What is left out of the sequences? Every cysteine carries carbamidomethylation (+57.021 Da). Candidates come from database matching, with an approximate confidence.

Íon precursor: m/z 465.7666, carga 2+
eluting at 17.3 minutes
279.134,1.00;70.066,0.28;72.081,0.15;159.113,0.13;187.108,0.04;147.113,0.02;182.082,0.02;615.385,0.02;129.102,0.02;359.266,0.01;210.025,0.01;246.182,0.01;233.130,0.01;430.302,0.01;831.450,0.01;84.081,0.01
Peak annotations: {"72.081": "imm(V)", "84.081": "imm(K-NH3)", "129.102": "y1-H2O", "147.113": "y1", "159.113": "a2", "187.108": "b2", "246.182": "y2", "359.266": "y3", "430.302": "y4", "615.385": "y6", "831.450": "y8"}
Candidate: VSEGQALVK
Conf.: firm
Other possibilities: none found
Elemental formula: C40H71N11O14 | Mass error: +0.5 ppm | Bond coverage: 7 of 8 | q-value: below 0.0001 | Protein's organism: Streptococcus pneumoniae | Precursor neutral mass: 929.519 Da | Order not fixed by the main ion series: G4-Q5

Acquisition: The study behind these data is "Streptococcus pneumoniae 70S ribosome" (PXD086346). Material from Streptococcus pneumoniae TIGR4 was analysed. The study checks for ribosomal protein bL27 and its N-terminal processing in purified 70S ribosomes of Streptococcus pneumoniae. Ribosomes from wild-type TIGR4 are compared with those from a TIGR4 mutant lacking the Prp protease, one run each. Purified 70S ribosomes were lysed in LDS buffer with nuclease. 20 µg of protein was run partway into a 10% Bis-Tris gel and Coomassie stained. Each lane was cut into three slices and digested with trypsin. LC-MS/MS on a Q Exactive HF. The sample: strain: TIGR4; material: purified 70S ribosome; genotype: wild type; extract: in-gel trypsin digest, three gel slices. Proteolysis: trypsin. Acquisition was done on Q Exactive HF.